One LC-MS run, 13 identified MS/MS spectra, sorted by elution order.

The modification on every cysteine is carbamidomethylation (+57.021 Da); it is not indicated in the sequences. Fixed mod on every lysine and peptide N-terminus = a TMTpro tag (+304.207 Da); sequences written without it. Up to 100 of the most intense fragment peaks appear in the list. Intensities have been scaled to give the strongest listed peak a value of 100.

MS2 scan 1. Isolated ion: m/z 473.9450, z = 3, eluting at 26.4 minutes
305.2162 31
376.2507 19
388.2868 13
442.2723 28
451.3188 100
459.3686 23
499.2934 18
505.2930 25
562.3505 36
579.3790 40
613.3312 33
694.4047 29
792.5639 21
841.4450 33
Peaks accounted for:
451.3188,y1
579.3790,y2
562.3505,y2-17
841.4450,b5
613.3312,b3
305.2162,intact tag
694.4047,y3
442.2723,b1
499.2934,b2
Rank 1: HGNLDQK
Est. probability: 0.99
Next best: none
Backbone bonds with an ion: 6 of 6
Neutral mass: 1418.813 Da

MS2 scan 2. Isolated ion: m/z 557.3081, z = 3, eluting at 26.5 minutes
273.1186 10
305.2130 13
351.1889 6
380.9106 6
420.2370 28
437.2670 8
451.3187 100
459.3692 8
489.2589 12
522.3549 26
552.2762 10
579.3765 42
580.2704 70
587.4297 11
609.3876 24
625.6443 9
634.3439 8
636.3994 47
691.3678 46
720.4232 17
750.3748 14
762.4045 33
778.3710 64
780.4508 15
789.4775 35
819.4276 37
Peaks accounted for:
451.3187,y1
636.3994,y4
691.3678,b6
579.3765,y3
819.4276,b8
762.4045,b7
522.3549,y2
780.4508,y6
305.2130,intact tag
273.1186,int. GAGS
634.3439,b5
Rank 1: SAGGGGAGAGSGGAK
Est. probability: 0.99
Next best: none
Backbone bonds with an ion: 9 of 14
Neutral mass: 1668.902 Da

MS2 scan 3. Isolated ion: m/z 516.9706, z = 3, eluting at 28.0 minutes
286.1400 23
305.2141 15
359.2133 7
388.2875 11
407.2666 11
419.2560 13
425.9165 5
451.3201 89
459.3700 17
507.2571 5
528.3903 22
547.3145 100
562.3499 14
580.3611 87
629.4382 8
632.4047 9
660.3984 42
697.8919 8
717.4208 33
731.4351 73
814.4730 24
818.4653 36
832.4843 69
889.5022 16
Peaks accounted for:
547.3145,b2
451.3201,y1
580.3611,y2
731.4351,b4
832.4843,b5
660.3984,b3
818.4653,y4
717.4208,y3
814.4730,b5-18
889.5022,y5
305.2141,intact tag
562.3499,y2-18
419.2560,b1
632.4047,a3
359.2133,y3^2+
Rank 1: NQIATHEK
Est. probability: 0.99
Next best: none
Backbone bonds with an ion: 7 of 7
Neutral mass: 1547.890 Da

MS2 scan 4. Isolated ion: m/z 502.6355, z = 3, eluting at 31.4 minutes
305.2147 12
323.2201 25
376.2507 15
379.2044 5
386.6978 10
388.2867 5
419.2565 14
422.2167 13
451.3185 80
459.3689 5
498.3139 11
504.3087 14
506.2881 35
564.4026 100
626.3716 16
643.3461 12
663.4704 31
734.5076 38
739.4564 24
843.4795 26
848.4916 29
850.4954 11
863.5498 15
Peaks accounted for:
564.4026,y2
451.3185,y1
734.5076,y4
506.2881,b2
663.4704,y3
863.5498,y5
419.2565,b1
422.2167,b5^2+
305.2147,intact tag
643.3461,b3
386.6978,b4^2+
Rank 1: NSHEAVLK
Est. probability: 0.99
Next best: none
Backbone bonds with an ion: 7 of 7
Neutral mass: 1504.885 Da

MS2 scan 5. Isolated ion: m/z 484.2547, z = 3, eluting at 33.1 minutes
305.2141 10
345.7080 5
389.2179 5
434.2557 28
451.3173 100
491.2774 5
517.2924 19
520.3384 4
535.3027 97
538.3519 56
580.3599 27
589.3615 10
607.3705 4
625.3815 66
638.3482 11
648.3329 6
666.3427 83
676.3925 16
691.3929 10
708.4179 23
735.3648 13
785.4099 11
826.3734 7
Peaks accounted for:
451.3173,y1
535.3027,b2
666.3427,b3
625.3815,y3
538.3519,y2
434.2557,b1
517.2924,b2-18
638.3482,a3
785.4099,y4
305.2141,intact tag
826.3734,b4
648.3329,b3-18
607.3705,y3-18
520.3384,y2-18
Rank 1: ETMCSSK
Est. probability: 0.99
Next best: none
Backbone bonds with an ion: 6 of 6
Neutral mass: 1449.742 Da

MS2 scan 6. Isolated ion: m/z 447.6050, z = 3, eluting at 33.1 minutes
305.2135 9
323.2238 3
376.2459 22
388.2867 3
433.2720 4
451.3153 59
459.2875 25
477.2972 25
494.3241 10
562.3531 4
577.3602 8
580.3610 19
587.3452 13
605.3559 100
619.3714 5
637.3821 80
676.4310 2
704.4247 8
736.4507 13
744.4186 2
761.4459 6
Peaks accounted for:
605.3559,b3
637.3821,y3
451.3153,y1
459.2875,b2-18
477.2972,b2
376.2459,b1
580.3610,y2
736.4507,y4
587.3452,b3-18
305.2135,intact tag
577.3602,a3
704.4247,b4
761.4459,b5
619.3714,y3-18
562.3531,y2-18
744.4186,b5-17
676.4310,a4
Rank 1: ATQVGEK
Est. probability: 0.99
Next best: none
Backbone bonds with an ion: 6 of 6
Neutral mass: 1339.793 Da

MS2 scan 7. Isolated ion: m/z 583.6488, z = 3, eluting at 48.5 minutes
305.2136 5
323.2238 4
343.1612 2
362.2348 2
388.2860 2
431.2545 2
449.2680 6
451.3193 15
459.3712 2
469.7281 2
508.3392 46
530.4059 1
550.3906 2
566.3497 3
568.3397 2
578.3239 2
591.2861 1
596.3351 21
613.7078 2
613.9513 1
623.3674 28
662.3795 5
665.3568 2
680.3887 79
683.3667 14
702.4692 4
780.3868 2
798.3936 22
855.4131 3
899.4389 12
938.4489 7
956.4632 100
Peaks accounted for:
956.4632,b7
680.3887,y4
508.3392,y2
623.3674,y3
798.3936,b5
596.3351,b3
451.3193,y1
683.3667,b4
899.4389,b6
938.4489,b7-18
449.2680,b2
662.3795,y4-18
305.2136,intact tag
665.3568,b4-18
780.3868,b5-18
568.3397,a3
431.2545,b2-18
362.2348,b1
578.3239,b3-18
343.1612,int. GLGD
Rank 1: GSFSDTGLGDGK
Est. probability: 0.99
Next best: none
Backbone bonds with an ion: 11 of 11
Neutral mass: 1747.925 Da

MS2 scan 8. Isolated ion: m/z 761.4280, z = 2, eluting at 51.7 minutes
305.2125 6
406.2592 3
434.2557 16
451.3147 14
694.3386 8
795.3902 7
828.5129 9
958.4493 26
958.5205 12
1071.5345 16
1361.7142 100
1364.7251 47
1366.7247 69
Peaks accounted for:
958.4493,b5
434.2557,b1
1071.5345,b6
451.3147,y1
828.5129,y4
694.3386,b3
795.3902,b4
305.2125,intact tag
406.2592,a1
Rank 1: EMETYLK
Est. probability: 0.99
Next best: none
Backbone bonds with an ion: 5 of 6
Neutral mass: 1520.841 Da

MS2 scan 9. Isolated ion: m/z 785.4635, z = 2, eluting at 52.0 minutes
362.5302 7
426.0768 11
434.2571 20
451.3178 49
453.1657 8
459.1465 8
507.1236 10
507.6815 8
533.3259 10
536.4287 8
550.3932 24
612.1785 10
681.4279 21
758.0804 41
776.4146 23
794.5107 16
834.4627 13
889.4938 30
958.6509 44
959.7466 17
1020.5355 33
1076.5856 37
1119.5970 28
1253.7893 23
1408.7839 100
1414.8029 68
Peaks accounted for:
451.3178,y1
1020.5355,b6
889.4938,b5
1119.5970,b7
550.3932,y2
776.4146,b4
681.4279,y3
434.2571,b1
794.5107,y4
533.3259,b2
Rank 1: EVNEIMVK
Est. probability: 0.99
Next best: none
Backbone bonds with an ion: 6 of 7
Neutral mass: 1568.912 Da

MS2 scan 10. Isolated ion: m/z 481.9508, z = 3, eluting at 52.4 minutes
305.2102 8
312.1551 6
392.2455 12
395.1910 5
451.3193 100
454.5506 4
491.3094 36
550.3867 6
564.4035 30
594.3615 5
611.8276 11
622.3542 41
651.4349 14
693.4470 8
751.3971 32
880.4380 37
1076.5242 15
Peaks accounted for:
451.3193,y1
622.3542,b3
880.4380,b5
491.3094,b2
751.3971,b4
564.4035,y2
392.2455,b1
693.4470,y3
594.3615,a3
Rank 1: SVMEELK
Est. probability: 0.99
Next best: none
Backbone bonds with an ion: 6 of 6
Neutral mass: 1442.831 Da

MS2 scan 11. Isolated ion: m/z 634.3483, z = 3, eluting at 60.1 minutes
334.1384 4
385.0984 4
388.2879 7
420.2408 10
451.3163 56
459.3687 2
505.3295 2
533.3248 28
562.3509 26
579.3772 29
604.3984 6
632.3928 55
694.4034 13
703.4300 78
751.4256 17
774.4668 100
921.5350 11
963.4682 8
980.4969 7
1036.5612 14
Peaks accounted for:
774.4668,b5
703.4300,b4
451.3163,y1
632.3928,b3
579.3772,y2
533.3248,b2
562.3509,y2-17
751.4256,y4
1036.5612,b7
694.4034,y3
921.5350,b6
420.2408,b1
963.4682,y6-17
980.4969,y6
604.3984,a3
334.1384,int. AFD
505.3295,a2
Rank 1: DLVAAFDNGDQK
Est. probability: 0.99
Next best: none
Backbone bonds with an ion: 11 of 11
Neutral mass: 1900.023 Da

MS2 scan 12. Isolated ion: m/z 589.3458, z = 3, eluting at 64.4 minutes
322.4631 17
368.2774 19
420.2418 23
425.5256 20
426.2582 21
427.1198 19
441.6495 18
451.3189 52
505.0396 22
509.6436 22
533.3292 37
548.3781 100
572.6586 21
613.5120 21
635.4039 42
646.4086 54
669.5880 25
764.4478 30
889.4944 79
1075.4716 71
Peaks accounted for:
548.3781,y2
889.4944,b5
646.4086,b3
451.3189,y1
635.4039,y3
533.3292,b2
764.4478,y4
420.2418,b1
Rank 1: DLLNELESPK
Est. probability: 0.99
Next best: none
Backbone bonds with an ion: 8 of 9
Neutral mass: 1765.016 Da

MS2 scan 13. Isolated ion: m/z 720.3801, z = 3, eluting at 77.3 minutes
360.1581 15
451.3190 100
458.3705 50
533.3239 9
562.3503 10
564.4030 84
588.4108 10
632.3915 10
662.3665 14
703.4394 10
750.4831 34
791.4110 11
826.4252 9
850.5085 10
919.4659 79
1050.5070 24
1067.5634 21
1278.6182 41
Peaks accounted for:
451.3190,y1
564.4030,y2
919.4659,b5
1278.6182,b8
750.4831,y3
1050.5070,b6
360.1581,int. MLD
662.3665,b3
791.4110,b4
533.3239,b2
Rank 1: VEEEQMLDMWIK
Est. probability: 0.90
Next best: none
Backbone bonds with an ion: 9 of 11
Neutral mass: 2158.118 Da

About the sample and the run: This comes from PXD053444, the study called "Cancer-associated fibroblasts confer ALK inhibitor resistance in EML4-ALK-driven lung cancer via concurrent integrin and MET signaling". The biological material was derived from Homo sapiens. Conditions of this sample: run type: fraction series; extract: whole proteome (no phospho-enrichment); tmt channels: vehicle (DMSO) or ALK inhibitor (AL1), monoculture or coculture with fibroblasts, 4 replicates each; fraction: 13. Proteins were digested with trypsin. Analysis was carried out on Q Exactive.